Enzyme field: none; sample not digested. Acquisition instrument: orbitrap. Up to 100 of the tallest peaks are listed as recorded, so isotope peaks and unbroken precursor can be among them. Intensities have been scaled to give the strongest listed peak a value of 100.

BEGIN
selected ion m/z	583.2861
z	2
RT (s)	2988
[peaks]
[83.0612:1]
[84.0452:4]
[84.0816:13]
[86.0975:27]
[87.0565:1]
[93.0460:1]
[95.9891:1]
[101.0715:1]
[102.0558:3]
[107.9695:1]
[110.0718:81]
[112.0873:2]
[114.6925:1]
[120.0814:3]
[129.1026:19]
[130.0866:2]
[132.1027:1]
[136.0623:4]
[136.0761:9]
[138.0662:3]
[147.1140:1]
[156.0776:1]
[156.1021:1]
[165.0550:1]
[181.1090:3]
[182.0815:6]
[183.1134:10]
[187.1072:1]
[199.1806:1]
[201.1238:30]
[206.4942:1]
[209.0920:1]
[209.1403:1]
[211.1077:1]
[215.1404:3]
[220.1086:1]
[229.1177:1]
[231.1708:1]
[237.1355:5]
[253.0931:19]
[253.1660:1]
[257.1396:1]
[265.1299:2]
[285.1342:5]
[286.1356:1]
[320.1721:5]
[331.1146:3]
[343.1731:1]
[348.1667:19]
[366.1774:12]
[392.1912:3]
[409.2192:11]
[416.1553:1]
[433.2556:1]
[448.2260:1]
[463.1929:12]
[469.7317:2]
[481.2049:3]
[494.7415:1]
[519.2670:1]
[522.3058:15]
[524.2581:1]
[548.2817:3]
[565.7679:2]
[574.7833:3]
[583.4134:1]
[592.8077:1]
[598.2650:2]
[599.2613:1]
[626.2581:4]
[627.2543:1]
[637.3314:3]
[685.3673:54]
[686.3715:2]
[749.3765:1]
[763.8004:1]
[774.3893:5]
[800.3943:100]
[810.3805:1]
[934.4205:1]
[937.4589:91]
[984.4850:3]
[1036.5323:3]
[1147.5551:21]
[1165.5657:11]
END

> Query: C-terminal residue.
Y (tyrosine).

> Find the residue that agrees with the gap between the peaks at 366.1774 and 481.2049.
The step is 115.0275; aspartate (D) has residue mass 115.0269 and matches it.

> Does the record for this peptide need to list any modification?
No modification to report.

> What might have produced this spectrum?
EVHDYIRAY
Chance of being right: 98%

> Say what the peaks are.
84.0452: imm(E-H2O), 86.0975: imm(L/I), 102.0558: a1, 110.0718: imm(H), 112.0873: imm(R-NH3), 136.0761: imm(Y), 182.0815: y1, 201.1238: a2, 209.1403: VH-CO internal, 211.1077: b2-H2O, 229.1177: b2, 237.1355: VH internal, 253.0931: HD internal, 348.1667: b3-H2O, 366.1774: b3, 392.1912: y3-NH3, 409.2192: y3, 416.1553: HDY internal, 433.2556: YIR internal, 448.2260: b7-H2O²⁺, 463.1929: b4-H2O, 481.2049: b4, 522.3058: y4, 548.2817: DYIR internal, 626.2581: b5-H2O, 685.3673: y5, 686.3715: y5+i, 800.3943: y6, 937.4589: y7, 984.4850: b8, 1165.5657: parent

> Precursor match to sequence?
The computed m/z is 583.2855; the error is therefore +1.1 ppm.